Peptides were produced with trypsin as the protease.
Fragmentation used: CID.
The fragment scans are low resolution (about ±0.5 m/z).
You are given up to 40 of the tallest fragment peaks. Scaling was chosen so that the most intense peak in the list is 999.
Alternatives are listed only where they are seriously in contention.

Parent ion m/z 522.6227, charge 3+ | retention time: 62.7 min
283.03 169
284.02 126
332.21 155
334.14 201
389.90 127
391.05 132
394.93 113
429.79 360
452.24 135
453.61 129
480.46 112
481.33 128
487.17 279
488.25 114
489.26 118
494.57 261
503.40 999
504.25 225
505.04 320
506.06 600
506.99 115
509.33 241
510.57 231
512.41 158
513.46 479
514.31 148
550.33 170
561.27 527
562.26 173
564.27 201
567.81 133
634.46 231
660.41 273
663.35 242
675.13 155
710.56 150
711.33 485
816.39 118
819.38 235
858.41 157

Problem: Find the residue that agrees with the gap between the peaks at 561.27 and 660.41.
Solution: The two peaks differ by 99.14; this matches valine (V), residue mass 99.07.

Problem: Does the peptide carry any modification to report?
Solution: No.

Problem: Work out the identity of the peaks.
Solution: 561.27 (y5), 660.41 (y6 +V), 394.93 (y7++ +Q), 452.24 (y8++ +D), 550.33 (b5), 663.35 (b6 +L), 389.90 (b7++ +D), 453.61 (b8++ +Q), 503.40 (b9++ +V), 567.81 (b10++ +E), 675.13 (b12++ +DV), 710.56 (b13++ +A), 332.21 (b3-H2O or b6++), 562.26 (y5 iso1)

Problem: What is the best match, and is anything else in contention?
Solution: HVISLLDQVEDVAK
Confidence: high, 99%
Runners-up: none close

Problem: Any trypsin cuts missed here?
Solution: None were missed.